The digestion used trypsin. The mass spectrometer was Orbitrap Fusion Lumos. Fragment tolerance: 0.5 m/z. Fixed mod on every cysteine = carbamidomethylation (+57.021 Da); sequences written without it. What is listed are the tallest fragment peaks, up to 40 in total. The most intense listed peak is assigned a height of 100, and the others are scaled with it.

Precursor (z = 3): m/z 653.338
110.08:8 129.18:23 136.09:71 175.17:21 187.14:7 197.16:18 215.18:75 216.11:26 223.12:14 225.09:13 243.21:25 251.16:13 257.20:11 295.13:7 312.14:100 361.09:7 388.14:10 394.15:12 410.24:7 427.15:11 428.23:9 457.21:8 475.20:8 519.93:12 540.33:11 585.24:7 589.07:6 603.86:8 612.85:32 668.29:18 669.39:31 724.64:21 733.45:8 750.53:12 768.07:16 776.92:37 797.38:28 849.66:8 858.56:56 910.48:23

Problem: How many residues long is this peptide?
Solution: 16 residues.

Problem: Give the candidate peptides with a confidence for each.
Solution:
* ELYSQLGEKLEQLDHR	99%

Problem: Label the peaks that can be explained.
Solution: {"Imm-H": 110.08, "Imm-Y": 136.09, "y1": 175.17, "a2": 215.18, "b2-H2O": 225.09, "b2": 243.21, "y2-NH3": 295.13, "y2": 312.14, "b3-H2O": 388.14, "y3-NH3": 410.24, "y3": 427.15, "b4-H2O": 475.20, "y8++": 519.93, "y4": 540.33, "y10-H2O++": 603.86, "y10++": 612.85, "y5": 668.29, "y11++": 669.39, "y12++": 733.45, "y13-H2O++": 768.07, "y13++": 776.92, "y6": 797.38, "y14-H2O++": 849.66, "y14++": 858.56, "y7": 910.48}

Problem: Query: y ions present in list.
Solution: y1, y2, y3, y4, y5, y6, y7, y8, y10, y11, y12, y13 and y14.